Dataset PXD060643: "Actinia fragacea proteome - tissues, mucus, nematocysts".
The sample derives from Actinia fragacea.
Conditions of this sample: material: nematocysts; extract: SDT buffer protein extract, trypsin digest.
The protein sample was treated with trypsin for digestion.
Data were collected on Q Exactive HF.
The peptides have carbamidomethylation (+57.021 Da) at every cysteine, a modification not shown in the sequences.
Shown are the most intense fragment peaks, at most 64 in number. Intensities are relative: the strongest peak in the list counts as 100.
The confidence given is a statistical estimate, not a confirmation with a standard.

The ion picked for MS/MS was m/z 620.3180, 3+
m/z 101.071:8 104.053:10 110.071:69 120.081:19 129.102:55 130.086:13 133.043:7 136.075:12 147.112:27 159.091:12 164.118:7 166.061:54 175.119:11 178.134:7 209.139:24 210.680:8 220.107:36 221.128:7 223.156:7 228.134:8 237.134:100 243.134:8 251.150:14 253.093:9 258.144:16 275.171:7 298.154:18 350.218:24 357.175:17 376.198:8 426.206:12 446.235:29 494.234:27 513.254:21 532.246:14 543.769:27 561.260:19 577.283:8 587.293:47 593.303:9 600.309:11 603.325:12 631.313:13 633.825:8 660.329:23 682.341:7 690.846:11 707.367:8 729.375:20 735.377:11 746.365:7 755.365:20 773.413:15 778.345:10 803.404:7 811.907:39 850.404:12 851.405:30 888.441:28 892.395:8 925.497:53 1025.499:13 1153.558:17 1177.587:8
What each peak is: 147.11: y1, 275.17: y2, 446.24: y4, 561.26: y5, 660.33: y6, 773.41: y7, 888.44: y8, 1025.50: y9, 513.25: y9++, 1153.56: y11, 577.28: y11++, 633.83: y12++, 690.85: y13++, 755.37: y14++, 811.91: y15++, 587.29: y16+++, 237.13: b2, 350.22: b3, 593.30: b5, 543.77: b10++, 600.31: b11++, 129.10: y1-H2O, 130.09: y1-NH3, 258.14: y2-NH3, 746.37: y14-H2O++, 209.14: a2, 223.16: HL-CO internal, 228.13: NI internal, 243.13: LE internal, 251.15: HL internal, 253.09: HD internal, 357.18: LEN internal, 494.23: HLEN internal, 101.07: Imm-Q, 110.07: Imm-H
Peptide candidates: {"VHLENIGAHDIVDGNQK": 0.99}
Theoretical neutral mass: 1857.9333 Da; Matched intensity: 64%; Bonds covered: 14 of 16; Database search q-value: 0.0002; Protein: Spectrin beta chain (LOC116290061, A0A6P8HCV3); Residues: 166-182; Observed mass: 1857.932 Da